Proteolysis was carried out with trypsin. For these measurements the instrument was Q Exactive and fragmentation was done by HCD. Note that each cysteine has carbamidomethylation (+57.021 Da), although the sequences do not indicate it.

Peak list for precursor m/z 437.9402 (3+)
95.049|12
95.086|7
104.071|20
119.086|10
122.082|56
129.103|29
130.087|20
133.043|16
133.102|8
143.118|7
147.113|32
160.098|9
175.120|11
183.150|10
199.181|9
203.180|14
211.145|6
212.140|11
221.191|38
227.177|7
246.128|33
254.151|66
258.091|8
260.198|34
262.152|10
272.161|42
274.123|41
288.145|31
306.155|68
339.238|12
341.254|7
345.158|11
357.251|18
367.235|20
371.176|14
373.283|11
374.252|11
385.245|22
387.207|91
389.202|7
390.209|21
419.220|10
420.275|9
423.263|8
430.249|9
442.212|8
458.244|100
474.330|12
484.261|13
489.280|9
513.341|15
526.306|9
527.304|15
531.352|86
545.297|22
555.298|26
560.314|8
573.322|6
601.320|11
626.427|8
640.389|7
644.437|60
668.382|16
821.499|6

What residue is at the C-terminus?
K, lysine.

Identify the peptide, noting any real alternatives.
1. CLLAPLLGTLIK - 99%

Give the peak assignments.
458.244 b4, 387.207 b3, 531.352 y5, 254.151 LGT-H2O internal, 644.437 y6, 272.161 LGT internal, 274.123 b2, 260.198 y2, 246.128 a2, 147.113 y1, 129.103 y1-H2O, 555.298 b5, 385.245 LLGT internal, 130.087 y1-NH3, 133.043 a1, 668.382 b6, 513.341 y5-H2O, 527.304 a5, 474.330 y4, 373.283 y3, 183.150 PL-CO internal, 199.181 LL-CO internal, 430.249 a4, 626.427 y6-H2O, 640.389 a6, 227.177 LL internal, 211.145 PL internal